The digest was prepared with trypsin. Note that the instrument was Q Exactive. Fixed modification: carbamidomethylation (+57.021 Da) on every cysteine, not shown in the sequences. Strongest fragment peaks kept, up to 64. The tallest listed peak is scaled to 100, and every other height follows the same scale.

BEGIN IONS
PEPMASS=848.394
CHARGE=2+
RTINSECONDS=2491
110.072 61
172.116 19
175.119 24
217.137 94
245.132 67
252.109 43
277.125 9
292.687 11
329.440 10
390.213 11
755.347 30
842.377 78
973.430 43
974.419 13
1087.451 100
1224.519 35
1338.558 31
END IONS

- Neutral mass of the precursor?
  Neutral mass = 2 × (m/z − 1.00728) = 1694.773 Da.

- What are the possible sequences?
  1. MIINHNMSAMYSQR	0.99

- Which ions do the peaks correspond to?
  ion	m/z
imm(H)	110.072
y1	175.119
a2	217.137
b2	245.132
int(NH)	252.109
y3	390.213
y6	755.347
y7	842.377
y8	973.430
y9	1087.451
y10	1224.519
y11	1338.558

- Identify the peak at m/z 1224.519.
  The signal at m/z 1224.519 corresponds to y10, namely the last 10 residues (HNMSAMYSQR), charge 1+.

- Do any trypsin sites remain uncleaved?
  None were missed.

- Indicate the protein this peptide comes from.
  Flagellin (HMPREF9195_00385, A0AA87NND2, Treponema medium), residues 1 to 14.